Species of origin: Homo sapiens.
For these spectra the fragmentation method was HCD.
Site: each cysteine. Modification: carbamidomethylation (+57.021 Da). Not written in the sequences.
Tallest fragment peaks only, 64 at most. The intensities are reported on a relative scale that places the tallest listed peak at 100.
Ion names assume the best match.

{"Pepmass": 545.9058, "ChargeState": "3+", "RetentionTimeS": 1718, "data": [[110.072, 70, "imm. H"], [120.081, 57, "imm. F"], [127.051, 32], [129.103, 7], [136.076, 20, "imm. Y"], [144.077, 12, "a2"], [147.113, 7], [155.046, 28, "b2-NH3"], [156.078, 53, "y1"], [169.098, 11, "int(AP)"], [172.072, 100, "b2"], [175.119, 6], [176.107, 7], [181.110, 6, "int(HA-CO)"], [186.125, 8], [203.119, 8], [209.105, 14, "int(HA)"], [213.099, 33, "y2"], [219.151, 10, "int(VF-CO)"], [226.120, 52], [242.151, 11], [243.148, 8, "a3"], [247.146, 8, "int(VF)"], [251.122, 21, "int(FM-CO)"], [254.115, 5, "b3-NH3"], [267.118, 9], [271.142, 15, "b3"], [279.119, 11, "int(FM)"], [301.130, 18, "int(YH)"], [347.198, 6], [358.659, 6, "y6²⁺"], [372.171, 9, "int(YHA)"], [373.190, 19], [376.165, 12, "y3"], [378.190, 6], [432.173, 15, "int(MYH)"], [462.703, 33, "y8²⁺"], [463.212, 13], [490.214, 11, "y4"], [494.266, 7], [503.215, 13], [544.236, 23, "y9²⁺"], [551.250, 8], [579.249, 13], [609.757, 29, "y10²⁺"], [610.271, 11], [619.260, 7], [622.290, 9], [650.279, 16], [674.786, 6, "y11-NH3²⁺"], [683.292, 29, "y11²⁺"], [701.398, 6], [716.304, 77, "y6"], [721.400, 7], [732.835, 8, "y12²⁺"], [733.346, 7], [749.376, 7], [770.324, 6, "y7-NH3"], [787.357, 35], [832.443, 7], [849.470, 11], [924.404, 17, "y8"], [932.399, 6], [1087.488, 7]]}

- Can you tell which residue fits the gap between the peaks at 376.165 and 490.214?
  Difference 114.049, in line with asparagine (N) (residue mass 114.043).

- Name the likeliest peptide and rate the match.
  GNVFMYHAPENYGH (confidence 99%)